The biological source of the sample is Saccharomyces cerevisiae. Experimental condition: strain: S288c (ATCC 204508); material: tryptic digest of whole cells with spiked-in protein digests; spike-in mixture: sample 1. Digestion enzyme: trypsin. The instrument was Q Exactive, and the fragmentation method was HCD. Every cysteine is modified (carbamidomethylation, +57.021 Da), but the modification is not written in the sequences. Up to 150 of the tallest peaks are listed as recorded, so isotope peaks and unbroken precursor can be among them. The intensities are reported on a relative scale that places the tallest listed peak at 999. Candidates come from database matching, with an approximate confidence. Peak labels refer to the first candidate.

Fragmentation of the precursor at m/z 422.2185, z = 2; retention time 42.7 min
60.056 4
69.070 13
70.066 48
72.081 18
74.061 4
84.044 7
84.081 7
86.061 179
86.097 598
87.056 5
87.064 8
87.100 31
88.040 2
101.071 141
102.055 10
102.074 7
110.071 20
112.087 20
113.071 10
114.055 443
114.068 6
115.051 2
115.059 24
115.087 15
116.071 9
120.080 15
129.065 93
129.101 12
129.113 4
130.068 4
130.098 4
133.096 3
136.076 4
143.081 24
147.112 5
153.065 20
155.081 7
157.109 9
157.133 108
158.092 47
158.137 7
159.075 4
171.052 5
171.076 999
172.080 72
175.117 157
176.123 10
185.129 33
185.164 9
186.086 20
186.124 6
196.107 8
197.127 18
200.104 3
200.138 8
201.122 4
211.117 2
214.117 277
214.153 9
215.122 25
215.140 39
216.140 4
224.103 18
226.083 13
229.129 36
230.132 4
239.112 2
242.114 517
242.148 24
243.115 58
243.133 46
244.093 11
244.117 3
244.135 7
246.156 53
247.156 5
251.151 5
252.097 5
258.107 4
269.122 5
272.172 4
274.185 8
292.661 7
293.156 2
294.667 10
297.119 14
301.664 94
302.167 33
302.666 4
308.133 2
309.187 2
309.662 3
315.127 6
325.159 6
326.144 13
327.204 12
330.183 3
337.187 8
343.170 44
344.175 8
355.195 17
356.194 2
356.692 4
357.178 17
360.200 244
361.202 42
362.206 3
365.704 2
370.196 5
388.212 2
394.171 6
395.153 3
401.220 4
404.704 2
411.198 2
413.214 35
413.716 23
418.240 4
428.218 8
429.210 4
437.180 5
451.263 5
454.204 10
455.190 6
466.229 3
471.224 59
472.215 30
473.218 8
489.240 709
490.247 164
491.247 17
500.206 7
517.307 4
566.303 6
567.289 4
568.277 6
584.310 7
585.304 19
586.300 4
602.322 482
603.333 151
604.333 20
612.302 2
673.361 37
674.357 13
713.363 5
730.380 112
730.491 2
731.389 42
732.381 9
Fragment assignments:
* 175.117 = y1 +R
* 246.156 = y2 +A
* 360.200 = y3 +N
* 489.240 = y4 +E
* 602.322 = y5 +I
* 301.664 = y5++
* 673.361 = y6 +A
* 337.187 = y6++
* 730.380 = y7 +G
* 114.055 = b1 +[Acetyl]-A
* 171.076 = b2 +G
* 242.114 = b3 +A
* 355.195 = b4 +I
* 157.109 = y1-H2O
* 158.092 = y1-NH3
* 229.129 = y2-NH3
* 343.170 = y3-NH3
* 471.224 = y4-H2O
* 472.215 = y4-NH3
* 584.310 = y5-H2O
* 585.304 = y5-NH3
* 292.661 = y5-H2O++
* 293.156 = y5-NH3++
* 713.363 = y7-NH3
* 356.692 = y7-H2O++
* 357.178 = y7-NH3++
* 153.065 = b2-H2O
* 224.103 = b3-H2O
* 466.229 = b5-H2O
* 86.061 = a1
* 143.081 = a2
* 214.117 = a3
* 327.204 = a4
* 413.214 = p-H2O++
* 101.071 = internal GA-CO
* 129.065 = internal GA
* 157.133 = internal AI-CO
* 185.129 = internal AI
* 186.086 = internal NA
* 215.140 = internal IE-CO
* 226.083 = internal EN-H2O
* 242.148 = internal GAI
* 243.133 = internal IE
* 244.093 = internal EN
* 297.119 = internal ENA-H2O
* 315.127 = internal ENA
* 84.044 = immonium E-H2O
* 86.097 = immonium L/I
* 87.056 = immonium N
* 102.055 = immonium E
* 112.087 = immonium R-NH3
* 129.113 = immonium R
* 87.064 = a1 iso1
* 87.100 = immonium L/I iso1
* 102.074 = internal GA-CO iso1
* 115.059 = b1 iso1
* 130.068 = internal GA iso1
* 158.137 = internal AI-CO iso1
* 172.080 = b2 iso1
* 176.123 = y1 iso1
* 215.122 = a3 iso1
* 230.132 = y2-NH3 iso1
* 244.135 = internal IE iso1
* 302.167 = y5++ iso1
* 302.666 = y5++ iso2
* 344.175 = y3-NH3 iso1
* 356.194 = b4 iso1
* 361.202 = y3 iso1
* 362.206 = y3 iso2
* 413.716 = p-H2O++ iso1
* 473.218 = y4-NH3 iso1
* 490.247 = y4 iso1
* 491.247 = y4 iso2
* 731.389 = y7 iso1
Candidates, best first: {"[Acetyl]-AGAIENAR": "very strong"}
PTMs: acetylation on the N-terminus
Chemical formula: C34H58N12O13
Explained intensity: 90%
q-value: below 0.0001
Protein match: V-type proton ATPase catalytic subunit A (VMA1, P17255)
Taxon: Saccharomyces cerevisiae